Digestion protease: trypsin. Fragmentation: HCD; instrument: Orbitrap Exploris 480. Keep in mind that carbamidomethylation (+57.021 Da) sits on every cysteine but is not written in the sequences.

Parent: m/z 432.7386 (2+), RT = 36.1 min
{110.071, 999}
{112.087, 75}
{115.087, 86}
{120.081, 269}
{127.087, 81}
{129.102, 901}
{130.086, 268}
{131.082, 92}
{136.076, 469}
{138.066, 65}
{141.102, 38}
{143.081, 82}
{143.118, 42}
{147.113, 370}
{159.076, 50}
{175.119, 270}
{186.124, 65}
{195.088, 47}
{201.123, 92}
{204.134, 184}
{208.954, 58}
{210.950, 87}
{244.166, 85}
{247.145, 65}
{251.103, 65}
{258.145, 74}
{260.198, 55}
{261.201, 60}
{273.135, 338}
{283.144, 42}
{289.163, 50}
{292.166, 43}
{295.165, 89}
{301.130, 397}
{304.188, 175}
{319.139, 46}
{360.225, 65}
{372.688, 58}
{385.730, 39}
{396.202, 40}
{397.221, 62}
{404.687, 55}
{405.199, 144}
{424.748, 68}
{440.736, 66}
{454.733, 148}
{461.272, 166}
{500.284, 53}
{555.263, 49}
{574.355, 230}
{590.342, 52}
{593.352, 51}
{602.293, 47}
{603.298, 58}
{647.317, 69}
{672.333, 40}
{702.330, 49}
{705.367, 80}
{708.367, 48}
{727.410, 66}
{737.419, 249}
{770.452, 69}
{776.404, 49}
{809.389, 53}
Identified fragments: y1+ +R 175.119, y2+ +N 289.163, y6+ 727.410, H immonium 110.071, R-NH3 immonium 112.087
Matches:
1. HPLLDNR (0.60)
2. AADYLRR (0.10)
3. anything else (0.30)
More than one sequence is compatible with the scan.
Observed mass: 863.463 Da
Probably co-isolated: KYITGVGK, 2+, precursor 433.26. Ions: y1+ 147.113, y2+ 204.134, b2+ 292.166, y4+ 360.225, y5+ 461.272, y6+ 574.355, y7+ 737.419